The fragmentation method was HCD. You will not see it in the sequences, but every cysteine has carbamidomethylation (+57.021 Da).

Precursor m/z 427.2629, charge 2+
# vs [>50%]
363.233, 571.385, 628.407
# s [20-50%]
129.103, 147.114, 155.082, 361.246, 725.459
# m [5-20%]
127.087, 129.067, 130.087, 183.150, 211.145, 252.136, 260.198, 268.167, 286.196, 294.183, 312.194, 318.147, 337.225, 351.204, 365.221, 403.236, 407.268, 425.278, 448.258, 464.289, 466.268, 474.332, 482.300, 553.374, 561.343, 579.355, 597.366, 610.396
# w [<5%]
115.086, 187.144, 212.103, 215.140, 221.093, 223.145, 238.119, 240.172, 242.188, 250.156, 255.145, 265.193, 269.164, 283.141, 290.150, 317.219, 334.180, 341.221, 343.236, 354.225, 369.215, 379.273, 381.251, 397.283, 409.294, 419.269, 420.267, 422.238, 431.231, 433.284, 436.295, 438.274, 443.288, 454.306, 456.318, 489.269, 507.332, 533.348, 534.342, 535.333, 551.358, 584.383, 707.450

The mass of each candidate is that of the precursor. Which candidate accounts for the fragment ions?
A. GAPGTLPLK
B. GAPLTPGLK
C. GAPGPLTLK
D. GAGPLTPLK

C (GAPGPLTLK).

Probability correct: 0.99
Peaks accounted for: 127.087 = int(PG-CO), 129.067 = b2+, 129.103 = y1-H2O+, 130.087 = y1-NH3+, 147.114 = y1+, 155.082 = int(PG), 183.150 = int(PL-CO), 187.144 = int(LT-CO), 211.145 = int(PL), 215.140 = int(LT), 242.188 = y2-H2O+, 252.136 = int(PGP), 255.145 = a4+, 260.198 = y2+, 268.167 = int(GPL), 283.141 = b4+, 286.196 = y5++, 294.183 = int(PLT-H2O), 312.194 = int(PLT), 343.236 = y3-H2O+, 354.225 = y7-H2O++, 361.246 = y3+, 363.233 = y7++, 365.221 = int(PGPL), 369.215 = int(GPLT), 425.278 = int(PLTL), 456.318 = y4-H2O+, 466.268 = int(PGPLT), 474.332 = y4+, 553.374 = y5-H2O+, 571.385 = y5+, 579.355 = int(PGPLTL), 610.396 = y6-H2O+, 628.407 = y6+, 707.450 = y7-H2O+, 725.459 = y7+